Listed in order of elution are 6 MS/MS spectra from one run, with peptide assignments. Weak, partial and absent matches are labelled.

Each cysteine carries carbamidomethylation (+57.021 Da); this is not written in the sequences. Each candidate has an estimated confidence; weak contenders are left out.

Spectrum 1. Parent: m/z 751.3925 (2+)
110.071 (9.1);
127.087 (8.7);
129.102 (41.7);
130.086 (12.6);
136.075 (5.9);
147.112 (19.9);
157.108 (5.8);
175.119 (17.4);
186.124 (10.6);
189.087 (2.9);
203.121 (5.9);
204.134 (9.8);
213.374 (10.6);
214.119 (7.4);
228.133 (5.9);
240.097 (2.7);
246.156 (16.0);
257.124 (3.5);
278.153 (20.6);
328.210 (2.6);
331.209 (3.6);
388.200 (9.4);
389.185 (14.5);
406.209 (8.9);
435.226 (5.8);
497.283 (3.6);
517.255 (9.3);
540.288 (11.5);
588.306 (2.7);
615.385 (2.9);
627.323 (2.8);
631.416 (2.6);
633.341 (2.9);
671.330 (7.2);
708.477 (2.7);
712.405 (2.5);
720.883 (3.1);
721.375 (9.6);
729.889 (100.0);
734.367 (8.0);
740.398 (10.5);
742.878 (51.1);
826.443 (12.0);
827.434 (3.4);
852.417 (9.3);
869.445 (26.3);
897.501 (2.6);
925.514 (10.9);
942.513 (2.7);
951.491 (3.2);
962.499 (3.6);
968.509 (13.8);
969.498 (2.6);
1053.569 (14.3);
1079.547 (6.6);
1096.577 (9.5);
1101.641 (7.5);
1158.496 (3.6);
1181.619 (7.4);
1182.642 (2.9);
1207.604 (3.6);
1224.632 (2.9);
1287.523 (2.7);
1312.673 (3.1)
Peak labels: y1-18 (129.102), y1-17 (130.086), y1 (147.112), y2 (278.153), b2 (328.210), y3-18 (388.200), y3-17 (389.185), y3 (406.209), b7^2 (435.226), b4 (540.288), b5 (627.323), y5 (633.341), a6 (712.405), b6 (740.398), prec-17^2 (742.878), b7-17 (852.417), b7 (869.445), b8-17 (951.491), y8 (962.499), b8 (968.509), b9-17 (1079.547), b9 (1096.577), b10-17 (1207.604), b10 (1224.632)
Match: RK(carb)PDSIEVQQMK (prob. 0.90)

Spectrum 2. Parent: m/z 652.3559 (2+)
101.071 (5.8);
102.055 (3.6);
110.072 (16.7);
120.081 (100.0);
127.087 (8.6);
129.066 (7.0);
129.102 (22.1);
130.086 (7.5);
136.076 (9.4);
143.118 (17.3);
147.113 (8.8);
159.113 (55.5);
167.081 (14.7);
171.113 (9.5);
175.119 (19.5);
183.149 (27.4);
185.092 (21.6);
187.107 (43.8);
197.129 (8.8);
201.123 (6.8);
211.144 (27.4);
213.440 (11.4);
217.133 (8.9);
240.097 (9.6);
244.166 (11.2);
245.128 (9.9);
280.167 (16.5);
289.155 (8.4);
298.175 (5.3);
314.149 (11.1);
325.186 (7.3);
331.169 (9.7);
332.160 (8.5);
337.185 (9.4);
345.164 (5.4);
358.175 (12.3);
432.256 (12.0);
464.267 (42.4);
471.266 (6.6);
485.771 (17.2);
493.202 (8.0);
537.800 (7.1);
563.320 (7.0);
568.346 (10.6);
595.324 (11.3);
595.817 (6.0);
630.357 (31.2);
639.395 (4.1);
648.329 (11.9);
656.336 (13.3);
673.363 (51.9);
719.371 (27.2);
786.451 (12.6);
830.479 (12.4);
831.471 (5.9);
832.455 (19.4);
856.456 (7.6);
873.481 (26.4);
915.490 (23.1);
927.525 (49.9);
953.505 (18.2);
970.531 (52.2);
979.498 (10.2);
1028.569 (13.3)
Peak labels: immonium E (102.055), immonium F (120.081), a2 (159.113), y1 (175.119), b2 (187.107), int PSL-18 (280.167), int PSL (298.175), int FPS-18 (314.149), int FPS (332.160), y5^2 (337.185), y8^2 (485.771), y5-17 (656.336), y5 (673.363), y6 (786.451), y7-17 (856.456), y7 (873.481), y8-17 (953.505), y8 (970.531)
Match: SVFPSLPK(carb)TER (prob. 0.90)

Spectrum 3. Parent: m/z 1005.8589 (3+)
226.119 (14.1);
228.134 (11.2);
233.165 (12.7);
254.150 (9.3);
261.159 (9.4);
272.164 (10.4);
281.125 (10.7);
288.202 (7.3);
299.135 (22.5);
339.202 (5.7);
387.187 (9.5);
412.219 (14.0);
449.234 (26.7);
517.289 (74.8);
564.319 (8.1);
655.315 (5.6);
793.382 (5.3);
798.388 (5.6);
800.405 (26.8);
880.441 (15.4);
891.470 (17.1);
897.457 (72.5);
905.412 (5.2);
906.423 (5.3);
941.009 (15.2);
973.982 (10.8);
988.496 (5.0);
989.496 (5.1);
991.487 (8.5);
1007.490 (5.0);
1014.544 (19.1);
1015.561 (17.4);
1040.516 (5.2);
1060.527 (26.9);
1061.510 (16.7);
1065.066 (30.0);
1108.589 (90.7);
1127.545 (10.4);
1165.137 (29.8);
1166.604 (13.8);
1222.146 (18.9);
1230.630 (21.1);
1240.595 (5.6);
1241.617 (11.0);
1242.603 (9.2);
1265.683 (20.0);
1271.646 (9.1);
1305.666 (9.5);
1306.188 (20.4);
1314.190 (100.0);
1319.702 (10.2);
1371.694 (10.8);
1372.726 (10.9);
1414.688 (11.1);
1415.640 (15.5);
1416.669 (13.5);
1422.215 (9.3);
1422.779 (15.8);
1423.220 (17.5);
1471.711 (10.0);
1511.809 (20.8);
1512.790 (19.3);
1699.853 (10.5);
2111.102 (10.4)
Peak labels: int NL (228.134), b3-18 (254.150), b3 (272.164), int PSN-18 (281.125), int PSN (299.135), int PALG (339.202), b4 (387.187), int PSNL (412.219), y8^2 (449.234), y4 (517.289), b8 (798.388), y7 (800.405), y8-17 (880.441), y16^2 (891.470), y8 (897.457), y17^2 (941.009), y18^2 (1014.544), y9 (1060.527), y19^2 (1065.066), y20^2 (1108.589), y21^2 (1165.137), y22^2 (1222.146), y11 (1230.630), y23^2 (1265.683), y24-17^2 (1305.666), y24^2 (1314.190), y25^2 (1371.694), y26^2 (1422.215), y14 (1511.809), y19-18 (2111.102)
Match: AVTDPSNLSTFVNRPALGIYPPADWVGR with an M+2 precursor (prob. 0.99)

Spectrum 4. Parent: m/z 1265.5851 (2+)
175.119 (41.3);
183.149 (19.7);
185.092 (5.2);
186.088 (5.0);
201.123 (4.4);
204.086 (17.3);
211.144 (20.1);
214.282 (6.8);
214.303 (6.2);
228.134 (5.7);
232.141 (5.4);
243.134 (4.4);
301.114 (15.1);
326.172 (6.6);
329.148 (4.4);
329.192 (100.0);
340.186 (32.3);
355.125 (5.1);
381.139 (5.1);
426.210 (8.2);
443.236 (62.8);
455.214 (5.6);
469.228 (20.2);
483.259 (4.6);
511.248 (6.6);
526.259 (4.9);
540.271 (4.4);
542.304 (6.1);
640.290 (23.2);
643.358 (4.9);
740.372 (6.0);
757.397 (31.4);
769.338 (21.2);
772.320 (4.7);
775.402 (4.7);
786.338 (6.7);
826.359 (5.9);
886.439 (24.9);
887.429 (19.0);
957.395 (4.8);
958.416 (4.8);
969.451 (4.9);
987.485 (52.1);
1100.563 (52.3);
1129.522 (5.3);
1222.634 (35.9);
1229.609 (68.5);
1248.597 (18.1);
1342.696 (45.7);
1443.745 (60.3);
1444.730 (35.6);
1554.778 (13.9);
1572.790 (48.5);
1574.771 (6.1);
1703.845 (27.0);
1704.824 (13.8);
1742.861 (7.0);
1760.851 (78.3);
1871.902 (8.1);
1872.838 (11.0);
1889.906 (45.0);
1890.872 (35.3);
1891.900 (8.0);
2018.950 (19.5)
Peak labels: y1 (175.119), int PL-28 (183.149), b2 (186.088), int TV (201.123), int PL (211.144), y2 (232.141), int LE (243.134), b3 (301.114), int DPL (326.172), y3 (329.192), int PLE (340.186), b4-17 (381.139), y4-17 (426.210), y4 (443.236), int DPLE (455.214), int PLEE (469.228), a5 (483.259), b5 (511.248), y5 (542.304), b6 (640.290), y6 (643.358), y7-17 (740.372), y7 (757.397), b7 (769.338), b8 (826.359), y8 (886.439), b9 (957.395), y9 (987.485), y10 (1100.563), y11 (1229.609), y12 (1342.696), y13 (1443.745), y14-18 (1554.778), y14 (1572.790), y15 (1703.845), y16-18 (1742.861), y16 (1760.851), y17-18 (1871.902), y17 (1889.906), y18 (2018.950)
Match: ANDPLEEGMETLELTENTVNPGR with an M+1 precursor (prob. 0.90)

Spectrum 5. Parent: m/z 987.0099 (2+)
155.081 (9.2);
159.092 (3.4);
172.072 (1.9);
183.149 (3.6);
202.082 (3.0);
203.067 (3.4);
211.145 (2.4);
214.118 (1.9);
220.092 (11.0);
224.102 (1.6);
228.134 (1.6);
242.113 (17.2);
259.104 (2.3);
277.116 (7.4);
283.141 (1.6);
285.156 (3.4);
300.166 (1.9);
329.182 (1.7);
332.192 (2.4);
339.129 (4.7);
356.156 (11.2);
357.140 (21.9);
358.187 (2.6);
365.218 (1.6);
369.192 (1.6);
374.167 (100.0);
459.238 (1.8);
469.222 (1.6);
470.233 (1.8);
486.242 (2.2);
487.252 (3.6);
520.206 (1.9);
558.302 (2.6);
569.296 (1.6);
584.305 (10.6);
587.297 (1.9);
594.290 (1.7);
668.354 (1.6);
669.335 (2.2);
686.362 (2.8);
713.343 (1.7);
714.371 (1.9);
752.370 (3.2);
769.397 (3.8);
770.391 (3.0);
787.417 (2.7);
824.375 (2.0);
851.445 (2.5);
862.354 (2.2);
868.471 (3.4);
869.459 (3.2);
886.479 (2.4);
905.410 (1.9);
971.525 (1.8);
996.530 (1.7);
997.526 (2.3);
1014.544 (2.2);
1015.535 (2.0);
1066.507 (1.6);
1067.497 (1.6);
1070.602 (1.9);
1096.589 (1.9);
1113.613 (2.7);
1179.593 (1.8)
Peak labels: int PG (155.081), immonium W (159.092), int PL-28 (183.149), y2-18 (202.082), y2-17 (203.067), int PL (211.145), y2 (220.092), int PGS-18 (224.102), int VQ (228.134), int PGS (242.113), y3-18 (259.104), y3 (277.116), int K(carb)Q (300.166), int QTV (329.182), y4-18 (356.156), y4-17 (357.140), int WK(carb) (358.187), int PLPG (365.218), b3-18 (369.192), y4 (374.167), int TWK(carb) (459.238), y5-17 (470.233), y5 (487.252), b4 (558.302), y6 (584.305), int TWK(carb)Q (587.297), b5-18 (668.354), b5-17 (669.335), b5 (686.362), y7 (713.343), b6-18 (769.397), b6-17 (770.391), b6 (787.417), b7-18 (868.471), b7-17 (869.459), b7 (886.479), b8-18 (996.530), b8-17 (997.526), b8 (1014.544), b9-17 (1096.589), b9 (1113.613)
Match: VTWK(carb)QTVQVFEPLPGSN (prob. 0.90)

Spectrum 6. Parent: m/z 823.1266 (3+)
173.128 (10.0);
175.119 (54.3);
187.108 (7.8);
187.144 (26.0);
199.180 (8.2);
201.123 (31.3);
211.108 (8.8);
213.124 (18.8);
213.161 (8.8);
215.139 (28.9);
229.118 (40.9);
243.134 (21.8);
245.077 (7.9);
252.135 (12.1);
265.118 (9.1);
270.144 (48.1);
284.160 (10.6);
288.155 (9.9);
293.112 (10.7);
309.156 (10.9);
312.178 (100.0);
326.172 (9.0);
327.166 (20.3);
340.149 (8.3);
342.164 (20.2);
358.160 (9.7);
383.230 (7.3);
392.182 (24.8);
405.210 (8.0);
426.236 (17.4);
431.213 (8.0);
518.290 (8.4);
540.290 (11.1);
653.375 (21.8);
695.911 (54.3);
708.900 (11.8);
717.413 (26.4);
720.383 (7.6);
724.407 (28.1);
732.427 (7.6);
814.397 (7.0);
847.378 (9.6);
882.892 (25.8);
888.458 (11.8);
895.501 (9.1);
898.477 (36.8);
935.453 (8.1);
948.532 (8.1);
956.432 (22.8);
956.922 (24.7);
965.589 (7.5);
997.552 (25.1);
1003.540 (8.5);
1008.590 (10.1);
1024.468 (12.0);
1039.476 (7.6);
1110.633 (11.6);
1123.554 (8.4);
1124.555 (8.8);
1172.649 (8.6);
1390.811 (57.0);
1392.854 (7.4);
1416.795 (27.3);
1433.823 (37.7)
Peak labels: y1 (175.119), b2 (187.108), b3-18 (270.144), b3 (288.155), int PTQ-18 (309.156), y2 (312.178), int PTQ (327.166), int EVE-18 (340.149), int EVE (358.160), b4-18 (383.230), int VEY (392.182), int PTQV (426.236), int STLE (431.213), y4 (540.290), y5 (653.375), y12-17^2 (708.900), y12^2 (717.413), y6 (724.407), y8 (1008.590), y12-17 (1416.795), y12 (1433.823)
Match: VSTLEVEYLPTQVIK(carb)AILDHR (prob. 0.80)

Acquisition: This one is from Dreissena polymorpha. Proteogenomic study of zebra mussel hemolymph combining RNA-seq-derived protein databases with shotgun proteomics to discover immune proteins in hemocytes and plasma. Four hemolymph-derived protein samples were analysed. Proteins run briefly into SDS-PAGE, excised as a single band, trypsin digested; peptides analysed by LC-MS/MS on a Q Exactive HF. The proteins had been digested by trypsin.